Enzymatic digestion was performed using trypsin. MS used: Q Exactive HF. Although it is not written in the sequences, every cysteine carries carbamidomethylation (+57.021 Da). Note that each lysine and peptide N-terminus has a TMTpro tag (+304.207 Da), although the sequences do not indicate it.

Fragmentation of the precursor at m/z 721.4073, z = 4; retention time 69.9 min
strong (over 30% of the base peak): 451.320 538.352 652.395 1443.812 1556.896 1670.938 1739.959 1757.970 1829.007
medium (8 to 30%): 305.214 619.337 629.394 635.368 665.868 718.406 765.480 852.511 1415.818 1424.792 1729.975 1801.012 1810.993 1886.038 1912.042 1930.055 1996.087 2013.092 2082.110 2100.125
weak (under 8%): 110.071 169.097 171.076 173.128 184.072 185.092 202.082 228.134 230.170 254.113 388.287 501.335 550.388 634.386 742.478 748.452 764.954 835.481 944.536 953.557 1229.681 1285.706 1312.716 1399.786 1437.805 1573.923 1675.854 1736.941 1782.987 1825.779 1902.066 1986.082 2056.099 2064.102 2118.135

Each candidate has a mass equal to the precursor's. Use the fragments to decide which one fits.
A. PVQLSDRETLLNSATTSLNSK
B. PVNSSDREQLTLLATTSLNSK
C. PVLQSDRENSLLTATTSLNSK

(A)

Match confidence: 0.99
Marked peaks:
184.072  internal NS-H2O
202.082  internal NS
228.134  internal VQ
305.214  tag ion
451.320  y1
501.335  b2
538.352  y2
629.394  b3
634.386  y3-H2O
635.368  y3-NH3
652.395  y3
665.868  b9++
742.478  b4
748.452  y4-NH3
765.480  y4
835.481  y5-NH3
852.511  y5
944.536  b6
953.557  y6
1229.681  b8
1312.716  b9-H2O
1415.818  a10
1443.812  b10
1556.896  b11
1670.938  b12
1729.975  a13
1739.959  b13-H2O
1757.970  b13
1782.987  y14
1801.012  a14
1810.993  b14-H2O
1829.007  b14
1902.066  a15
1912.042  b15-H2O
1930.055  b15
2013.092  b16-H2O
2100.125  b17-H2O
2118.135  b17